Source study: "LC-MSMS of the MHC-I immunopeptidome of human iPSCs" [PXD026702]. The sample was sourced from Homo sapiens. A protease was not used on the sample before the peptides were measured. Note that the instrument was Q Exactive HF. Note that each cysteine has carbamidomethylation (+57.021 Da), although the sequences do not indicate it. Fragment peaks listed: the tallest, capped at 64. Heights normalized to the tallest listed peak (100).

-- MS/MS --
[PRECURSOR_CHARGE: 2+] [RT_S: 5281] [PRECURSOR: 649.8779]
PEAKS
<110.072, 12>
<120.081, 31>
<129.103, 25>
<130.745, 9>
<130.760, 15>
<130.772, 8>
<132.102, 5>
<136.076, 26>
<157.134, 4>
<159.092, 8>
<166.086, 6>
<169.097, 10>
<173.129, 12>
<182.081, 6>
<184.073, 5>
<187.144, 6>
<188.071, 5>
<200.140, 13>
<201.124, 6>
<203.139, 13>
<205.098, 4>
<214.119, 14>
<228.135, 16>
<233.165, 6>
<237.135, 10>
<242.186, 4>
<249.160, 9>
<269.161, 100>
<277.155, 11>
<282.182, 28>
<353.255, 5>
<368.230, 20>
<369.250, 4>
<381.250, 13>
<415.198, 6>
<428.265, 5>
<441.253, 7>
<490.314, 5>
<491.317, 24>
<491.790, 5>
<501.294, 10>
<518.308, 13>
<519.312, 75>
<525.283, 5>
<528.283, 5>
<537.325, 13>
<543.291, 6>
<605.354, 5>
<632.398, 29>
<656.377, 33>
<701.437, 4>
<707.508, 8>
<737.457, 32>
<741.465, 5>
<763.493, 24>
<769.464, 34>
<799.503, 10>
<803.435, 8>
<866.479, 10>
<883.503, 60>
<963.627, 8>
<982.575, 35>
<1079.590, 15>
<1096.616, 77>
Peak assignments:
159.092,imm W
203.139,y2
242.186,b2
415.198,LWD internal
428.265,b3
491.790,b8++
525.283,b4-H2O
528.283,LWDI internal
543.291,b4
605.354,b10++
656.377,b5
741.465,a6
769.464,b6
866.479,b7-NH3
883.503,b7
982.575,b8
1079.590,b9-NH3
1096.616,b9
Best candidate: KLWDIINVNIA
Confidence: confident
PTMs: none
Share of listed intensity explained: 32%
Bonds covered: 9 of 10
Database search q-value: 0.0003
Taxon: Homo sapiens
Order not fixed by the main ion series: K1-L2